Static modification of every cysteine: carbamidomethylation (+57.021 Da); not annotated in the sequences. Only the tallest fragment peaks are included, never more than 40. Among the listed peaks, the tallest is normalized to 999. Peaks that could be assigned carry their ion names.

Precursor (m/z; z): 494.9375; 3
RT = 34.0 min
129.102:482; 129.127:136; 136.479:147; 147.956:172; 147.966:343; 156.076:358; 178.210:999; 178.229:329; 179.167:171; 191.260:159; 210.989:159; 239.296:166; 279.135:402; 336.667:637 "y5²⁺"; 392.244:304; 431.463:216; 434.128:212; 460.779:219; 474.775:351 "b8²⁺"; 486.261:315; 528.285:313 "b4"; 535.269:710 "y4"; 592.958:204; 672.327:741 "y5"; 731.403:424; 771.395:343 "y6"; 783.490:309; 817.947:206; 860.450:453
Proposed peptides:
- RNEKIAVHCTVR 90%
Chemical formula: C61H107N23O18S
Monoisotopic mass: 1481.7885 Da
Bond coverage: 4 of 11
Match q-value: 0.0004

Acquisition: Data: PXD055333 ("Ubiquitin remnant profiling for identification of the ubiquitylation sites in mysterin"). The sample under study is from Homo sapiens. Recorded for this sample: strain: HEK293T; material: cells; genotype: mysterin wild type overexpression; extract: K-ε-GG ubiquitin remnant peptide enrichment. Protease used: trypsin. The spectra come from Orbitrap Fusion Lumos, and fragmentation was by HCD.